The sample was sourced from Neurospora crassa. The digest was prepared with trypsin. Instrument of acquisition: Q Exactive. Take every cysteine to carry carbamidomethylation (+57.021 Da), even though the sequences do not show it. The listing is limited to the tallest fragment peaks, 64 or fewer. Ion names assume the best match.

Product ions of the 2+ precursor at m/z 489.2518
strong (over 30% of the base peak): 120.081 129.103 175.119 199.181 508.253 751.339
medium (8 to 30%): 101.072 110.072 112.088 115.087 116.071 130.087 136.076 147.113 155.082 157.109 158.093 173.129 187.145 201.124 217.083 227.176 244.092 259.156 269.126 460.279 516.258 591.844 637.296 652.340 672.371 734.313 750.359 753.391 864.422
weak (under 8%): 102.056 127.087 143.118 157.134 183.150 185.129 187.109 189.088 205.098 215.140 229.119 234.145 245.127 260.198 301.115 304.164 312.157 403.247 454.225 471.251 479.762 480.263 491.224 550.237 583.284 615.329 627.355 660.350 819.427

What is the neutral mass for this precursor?
It is 976.489 Da, since (m/z − 1.00728) × 2 gives that value.

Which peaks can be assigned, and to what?
175.119 = y1 +R; 304.164 = y2 +E; 508.253 = y4 +GF; 637.296 = y5 +E; 751.339 = y6 +N; 864.422 = y7 +I; 227.176 = b2 +LI; 157.109 = y1-H2O; 158.093 = y1-NH3; 491.224 = y4-NH3; 734.313 = y6-NH3; 199.181 = a2; 205.098 = int GF; 244.092 = int NE; 301.115 = int NEG; 102.056 = imm. E; 112.088 = imm. R-NH3; 120.081 = imm. F

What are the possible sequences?
LINEGFER
Estimated confidence: 0.90

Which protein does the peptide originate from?
Dihydrofolate reductase (NCU08094, Q7SGJ0), residues 189 to 196.

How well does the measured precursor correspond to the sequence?
The calculated m/z comes out at 489.2562, for an error of -8.9 ppm.